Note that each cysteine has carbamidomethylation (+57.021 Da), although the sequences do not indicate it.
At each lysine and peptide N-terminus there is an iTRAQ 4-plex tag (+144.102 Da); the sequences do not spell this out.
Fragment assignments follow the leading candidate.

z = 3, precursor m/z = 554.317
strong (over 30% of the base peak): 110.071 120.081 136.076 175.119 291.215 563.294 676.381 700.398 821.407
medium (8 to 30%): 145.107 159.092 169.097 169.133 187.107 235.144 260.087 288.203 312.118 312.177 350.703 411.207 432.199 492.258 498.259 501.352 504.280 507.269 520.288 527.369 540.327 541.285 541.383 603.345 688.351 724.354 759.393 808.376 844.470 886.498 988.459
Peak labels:
y1 +R	175.12
y2 +I	288.20
y4 +SE	504.28
y5 +V	603.35
y6 +P	700.40
y6^2+	350.70
y8 +SV	886.50
b3 +EAF	492.26
b4 +A	563.29
b5 +I	676.38
b7-H2O	844.47
int VS-H2O	169.10
int VS	187.11
imm F	120.08
Proposed sequence: EAFAIVSVPVSEIR
Est. probability: 99%
Modifications: only the fixed ones | Formula: C73[13C]3H125N18[15N]O22 | Calculated mass: 1659.9318 Da | Matched intensity: 49% | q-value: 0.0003 | Source protein: Inositol 1,4,5-trisphosphate-gated calcium channel ITPR3 (Itpr3, P70227) | Location: 427-440 | Order not shown by the fragments: E1-F3, S7-V8, S11-E12

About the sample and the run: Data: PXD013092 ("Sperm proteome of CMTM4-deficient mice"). Sample origin: Mus musculus. Sample details: material: sperm; itraq mix: Cmtm4 knockout and wild type. The protease used was trypsin. Instrument used: Q Exactive.